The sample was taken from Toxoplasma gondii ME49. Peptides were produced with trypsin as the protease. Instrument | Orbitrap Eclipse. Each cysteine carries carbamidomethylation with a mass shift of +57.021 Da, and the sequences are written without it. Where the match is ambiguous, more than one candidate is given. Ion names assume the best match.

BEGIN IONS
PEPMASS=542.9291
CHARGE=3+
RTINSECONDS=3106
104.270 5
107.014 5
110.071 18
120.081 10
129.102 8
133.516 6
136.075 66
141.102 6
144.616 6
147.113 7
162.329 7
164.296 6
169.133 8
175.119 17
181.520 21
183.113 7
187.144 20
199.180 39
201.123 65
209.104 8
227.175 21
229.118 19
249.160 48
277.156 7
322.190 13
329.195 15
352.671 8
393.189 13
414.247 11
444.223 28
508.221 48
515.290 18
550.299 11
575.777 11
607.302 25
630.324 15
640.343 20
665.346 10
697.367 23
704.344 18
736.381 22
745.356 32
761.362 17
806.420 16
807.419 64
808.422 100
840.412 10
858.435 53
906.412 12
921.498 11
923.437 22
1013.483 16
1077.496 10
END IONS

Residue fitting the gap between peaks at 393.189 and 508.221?
The separation is 115.032, consistent with aspartate (D) at residue mass 115.027.

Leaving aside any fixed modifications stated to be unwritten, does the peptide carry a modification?
Yes, this peptide has oxidation on M14.

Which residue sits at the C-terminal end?
R = arginine.

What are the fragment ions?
[(110.071, "H immonium"), (175.119, "y1"), (201.123, "a2"), (229.118, "b2"), (322.190, "int(LAH)"), (329.195, "y3-CH4SO"), (352.671, "y6 2+"), (393.189, "y3"), (444.223, "y4-CH4SO"), (508.221, "y4"), (550.299, "b5"), (640.343, "y6-CH4SO"), (697.367, "y7-CH4SO"), (704.344, "y6"), (761.362, "y7"), (906.412, "b9-NH3"), (923.437, "b9"), (1013.483, "y10-CH4SO"), (1077.496, "y10")]

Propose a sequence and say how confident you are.
1) DLLAHGMQGPVDAM[+15.9949]R	99%

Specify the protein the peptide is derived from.
Carrier superfamily protein (TGME49_208560, S8FC35), residues 498 to 512.

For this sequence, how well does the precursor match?
Theoretical m/z = 542.9291, thus error = 0.0 ppm.